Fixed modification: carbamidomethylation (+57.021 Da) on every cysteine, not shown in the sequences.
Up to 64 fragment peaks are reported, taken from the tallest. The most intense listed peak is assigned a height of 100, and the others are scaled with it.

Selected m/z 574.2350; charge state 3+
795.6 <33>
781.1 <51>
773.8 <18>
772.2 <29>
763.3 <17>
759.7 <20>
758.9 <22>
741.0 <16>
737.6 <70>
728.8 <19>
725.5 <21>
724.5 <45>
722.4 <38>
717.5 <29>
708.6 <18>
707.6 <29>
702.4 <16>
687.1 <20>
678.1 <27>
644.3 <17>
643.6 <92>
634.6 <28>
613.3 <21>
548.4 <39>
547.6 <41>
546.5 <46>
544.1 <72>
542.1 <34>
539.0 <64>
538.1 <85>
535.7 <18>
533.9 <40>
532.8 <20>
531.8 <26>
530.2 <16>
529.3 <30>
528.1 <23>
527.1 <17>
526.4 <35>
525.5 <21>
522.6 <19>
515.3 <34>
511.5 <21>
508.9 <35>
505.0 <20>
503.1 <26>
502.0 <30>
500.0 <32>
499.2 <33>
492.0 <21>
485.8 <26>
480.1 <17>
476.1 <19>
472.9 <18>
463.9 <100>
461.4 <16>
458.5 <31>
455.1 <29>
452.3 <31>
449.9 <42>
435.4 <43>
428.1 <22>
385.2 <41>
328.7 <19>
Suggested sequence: CSTSPLLEACEFLR with a calcium ion in place of two protons (+37.947 Da); the site is not settled [90%]
From protein: Lactotransferrin (LTF, P02788)
Residues: 696-709
Protein's organism: Homo sapiens
What each peak is:
mz,ion
435.4,y3
724.5,y5
795.6,y6
643.6,y10²⁺
687.1,y11²⁺
737.6,y12²⁺
781.1,y13²⁺
463.9,b8²⁺
499.2,b9²⁺
717.5,b12²⁺
725.5,y5 isotope

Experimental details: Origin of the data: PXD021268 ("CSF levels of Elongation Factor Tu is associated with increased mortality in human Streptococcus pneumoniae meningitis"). The sample was sourced from Homo sapiens. Experimental condition: material: cerebrospinal fluid; clinical group: pneumococcal meningitis; time: hospital admission, before antibiotics. Proteins were digested with trypsin. Instrument and fragmentation method: LTQ Orbitrap, CID. MS2 resolution: low (0.5 m/z tolerance).